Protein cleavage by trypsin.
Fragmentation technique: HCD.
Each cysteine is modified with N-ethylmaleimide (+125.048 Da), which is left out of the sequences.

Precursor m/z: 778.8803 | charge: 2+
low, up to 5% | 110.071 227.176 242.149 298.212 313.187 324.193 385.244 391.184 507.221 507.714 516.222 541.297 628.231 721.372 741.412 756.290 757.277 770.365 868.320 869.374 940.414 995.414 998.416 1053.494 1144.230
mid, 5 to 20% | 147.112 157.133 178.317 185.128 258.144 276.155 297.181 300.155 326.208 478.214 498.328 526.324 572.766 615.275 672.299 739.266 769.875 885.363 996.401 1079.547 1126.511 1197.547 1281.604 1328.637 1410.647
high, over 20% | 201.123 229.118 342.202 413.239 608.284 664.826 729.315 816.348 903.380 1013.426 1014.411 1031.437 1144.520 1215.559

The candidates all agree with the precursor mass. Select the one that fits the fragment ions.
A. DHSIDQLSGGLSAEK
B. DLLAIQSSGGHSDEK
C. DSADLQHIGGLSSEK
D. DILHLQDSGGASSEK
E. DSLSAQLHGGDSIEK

DLLAIQSSGGHSDEK, option B. Matched b and y ions per candidate: 5 for A, 26 for B, 5 for C, 11 for D and 5 for E.

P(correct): 99%
Labelled peaks:
imm(H)	110.07
y1	147.11
int. LA-28	157.13
int. LA	185.13
a2	201.12
int. LL	227.18
b2	229.12
int. IQ	242.15
y2-18	258.14
y2	276.16
int. LLA	298.21
int. AIQ	313.19
b3-18	324.19
b3	342.20
a4	385.24
y3	391.18
b4	413.24
y4	478.21
a5	498.33
y10-18(2+)	507.22
y10-17(2+)	507.71
y10(2+)	516.22
b5	526.32
y11(2+)	572.77
y12(2+)	608.28
y5	615.28
y13(2+)	664.83
y6	672.30
y14(2+)	721.37
y7	729.32
b7	741.41
precursor-18(2+)	769.88
precursor-17(2+)	770.37
y8	816.35
y9-18	885.36
y9	903.38
y10-18	1013.43
y10-17	1014.41
y10	1031.44
b11	1079.55
y11-18	1126.51
y11	1144.52
y12-18	1197.55
y12	1215.56
b13	1281.60
y13	1328.64
b14	1410.65